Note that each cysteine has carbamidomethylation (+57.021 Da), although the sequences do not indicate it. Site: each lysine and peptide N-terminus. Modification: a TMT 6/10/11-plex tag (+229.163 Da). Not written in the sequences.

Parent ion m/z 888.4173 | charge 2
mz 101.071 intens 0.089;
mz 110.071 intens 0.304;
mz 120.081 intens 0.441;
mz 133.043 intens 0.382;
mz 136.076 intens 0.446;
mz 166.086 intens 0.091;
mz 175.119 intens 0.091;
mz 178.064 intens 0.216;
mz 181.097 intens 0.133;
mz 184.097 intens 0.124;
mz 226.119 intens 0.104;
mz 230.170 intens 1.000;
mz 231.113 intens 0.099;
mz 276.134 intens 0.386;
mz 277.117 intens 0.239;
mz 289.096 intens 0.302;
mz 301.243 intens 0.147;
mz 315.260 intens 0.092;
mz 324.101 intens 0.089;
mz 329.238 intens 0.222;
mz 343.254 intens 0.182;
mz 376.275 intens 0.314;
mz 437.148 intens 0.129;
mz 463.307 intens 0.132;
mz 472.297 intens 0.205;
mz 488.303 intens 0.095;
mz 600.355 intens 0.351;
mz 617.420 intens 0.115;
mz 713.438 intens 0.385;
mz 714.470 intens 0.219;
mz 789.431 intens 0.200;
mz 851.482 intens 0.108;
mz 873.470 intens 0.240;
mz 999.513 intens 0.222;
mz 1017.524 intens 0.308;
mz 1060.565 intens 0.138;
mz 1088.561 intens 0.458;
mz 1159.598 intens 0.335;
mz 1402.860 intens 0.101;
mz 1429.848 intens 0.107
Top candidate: IEQLCSGAAYCQF (prob. 99%)
Theoretical neutral mass: 1774.8221 Da | Precursor mass error: -1.2 ppm | Precursor neutral mass: 1774.820 Da | Cleavage: one end was not made by the enzyme | Residues the ladder does not order: S6-G7, Y10-Q12
What each peak is:
whole tag: 230.170
b8: 1088.561
immonium Y: 136.076
immonium F: 120.081
y2-18: 276.134
b4: 713.438
immonium C(cam): 133.043
b3: 600.355
b9: 1159.598
b7: 1017.524
int(CQ): 289.096
b5: 873.470
y2-17: 277.117
b7-18: 999.513
b2: 472.297
b1: 343.254
a8: 1060.565
y3-17: 437.148
a1: 315.260
y1: 166.086
immonium Q: 101.071
int(YC): 324.101

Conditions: Biological source: Homo sapiens. Experimental condition: material: esophageal biopsy; multiplexed: Barrett's esophagus, paired adjacent normal and non-Barrett's control biopsies. The protease used was trypsin. Spectrometer: Q Exactive HF-X. Processing: isotope clusters collapsed and converted to charge 1; other peaks left as measured.